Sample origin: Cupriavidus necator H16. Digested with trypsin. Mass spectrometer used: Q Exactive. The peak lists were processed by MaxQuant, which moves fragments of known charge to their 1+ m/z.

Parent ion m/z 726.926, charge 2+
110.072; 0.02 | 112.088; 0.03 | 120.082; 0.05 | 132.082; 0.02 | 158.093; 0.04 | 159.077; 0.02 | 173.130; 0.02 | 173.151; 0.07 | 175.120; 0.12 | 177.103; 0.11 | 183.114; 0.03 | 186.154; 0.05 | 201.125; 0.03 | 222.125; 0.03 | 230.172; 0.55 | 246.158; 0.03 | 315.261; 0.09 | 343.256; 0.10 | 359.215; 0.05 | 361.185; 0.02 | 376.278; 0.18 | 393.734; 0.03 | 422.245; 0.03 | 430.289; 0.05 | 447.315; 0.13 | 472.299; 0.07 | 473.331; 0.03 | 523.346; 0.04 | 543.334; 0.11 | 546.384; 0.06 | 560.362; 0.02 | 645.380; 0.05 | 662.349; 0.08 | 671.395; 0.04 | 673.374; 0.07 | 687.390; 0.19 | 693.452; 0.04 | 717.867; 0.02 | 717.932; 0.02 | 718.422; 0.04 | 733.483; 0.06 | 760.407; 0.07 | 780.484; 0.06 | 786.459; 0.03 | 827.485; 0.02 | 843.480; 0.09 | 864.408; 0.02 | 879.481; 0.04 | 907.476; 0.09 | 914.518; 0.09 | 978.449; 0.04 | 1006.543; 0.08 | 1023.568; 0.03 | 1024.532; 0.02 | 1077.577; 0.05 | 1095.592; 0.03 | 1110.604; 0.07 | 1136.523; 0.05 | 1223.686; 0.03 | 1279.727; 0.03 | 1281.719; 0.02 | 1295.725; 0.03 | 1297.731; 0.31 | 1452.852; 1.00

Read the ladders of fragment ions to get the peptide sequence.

Charge 2+ and m/z 726.926 put the neutral mass of the precursor at 1451.837 Da.

Stepping through the y ions from the C-terminus, beginning from water plus a proton (19.018):
y1 376.278: +357.260 = K(+229.16)
y2 447.315: +71.037 = A
y3 546.384: +99.069 = V
y4 693.452: +147.068 = F
y5 780.484: +87.032 = S
y7 1023.568: +243.084 = a gap that could be D + Q, or E + N, or G + W
y8 1110.604: +87.036 = S
Subtract the last y ion from the whole peptide (MH+): 342.24 = L/I with the terminal +229.16

b series, read from the N-terminus, starting from a proton (1.007):
b1 343.256: +342.249 = L/I with the terminal +229.16
b2 430.289: +87.033 = S
b4 673.374: +243.085 = a gap that could be D + Q, or E + N, or G + W
b5 760.407: +87.033 = S
b6 907.476: +147.069 = F
b7 1006.543: +99.067 = V
b8 1077.577: +71.034 = A
How far from the last b ion to MH+ minus water? 357.26 = K(+229.16)

From these steps alone: [TMT6plex]-LS[gap 243.085]SFVAK[TMT6plex]. L stands for leucine or isoleucine, which have the same mass.

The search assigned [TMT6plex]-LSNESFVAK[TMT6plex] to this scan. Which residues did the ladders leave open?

NE weighs 243.086, for the gap of 243.085.
The whole peptide comes to 1451.839 Da, against 1451.837 measured.

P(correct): 0.99
Annotated peaks:
120.082  immonium F
230.172  cleaved tag
315.261  a1
343.256  b1
376.278  y1
430.289  b2
447.315  y2
546.384  y3
645.380  a4
673.374  b4
693.452  y4
718.422  precursor-NH3++
760.407  b5
780.484  y5
879.481  a6
907.476  b6
1006.543  b7
1023.568  y7
1077.577  b8
1110.604  y8
1452.852  precursor